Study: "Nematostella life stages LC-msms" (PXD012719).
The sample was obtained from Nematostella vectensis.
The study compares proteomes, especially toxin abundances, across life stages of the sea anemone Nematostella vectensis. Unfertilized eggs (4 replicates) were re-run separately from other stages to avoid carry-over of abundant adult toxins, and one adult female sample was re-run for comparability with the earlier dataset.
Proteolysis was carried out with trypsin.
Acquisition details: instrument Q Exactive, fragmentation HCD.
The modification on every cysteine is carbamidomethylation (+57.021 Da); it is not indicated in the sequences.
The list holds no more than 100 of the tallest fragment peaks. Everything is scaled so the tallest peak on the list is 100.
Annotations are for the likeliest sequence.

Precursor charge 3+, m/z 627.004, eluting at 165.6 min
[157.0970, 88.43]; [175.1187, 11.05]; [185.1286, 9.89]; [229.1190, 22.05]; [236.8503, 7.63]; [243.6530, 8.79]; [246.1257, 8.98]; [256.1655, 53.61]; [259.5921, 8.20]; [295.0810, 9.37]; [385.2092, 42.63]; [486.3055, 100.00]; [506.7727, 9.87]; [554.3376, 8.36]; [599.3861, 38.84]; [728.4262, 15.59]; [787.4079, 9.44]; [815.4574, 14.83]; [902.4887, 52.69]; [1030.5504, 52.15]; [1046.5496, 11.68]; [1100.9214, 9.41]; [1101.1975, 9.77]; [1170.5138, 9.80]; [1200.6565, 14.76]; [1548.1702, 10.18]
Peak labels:
- 175.1187: y1 +R
- 486.3055: y4 +PTI
- 243.6530: y4^2
- 599.3861: y5 +L
- 728.4262: y6 +E
- 815.4574: y7 +S
- 902.4887: y8 +S
- 1030.5504: y9 +Q
- 1200.6565: y11 +GI
- 157.0970: b1 +(+43.01)-I
- 256.1655: b2 +V
- 385.2092: b3 +E
- 506.7727: y9-H2O^2
- 229.1190: int. VE
Putative peptide: (+43.01)-IVEFFGIQSSELPTIR
Probability: 85%
Other contenders: something else, 15%
Modifications: carbamylation on the N-terminus
Formula: C86H135N21O26
Calculated mass: 1877.9887 Da
Intensity explained: 82%
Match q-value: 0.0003
Protein match: Protein disulfide-isomerase (NEMVEDRAFT_v1g118540, A7SHH5)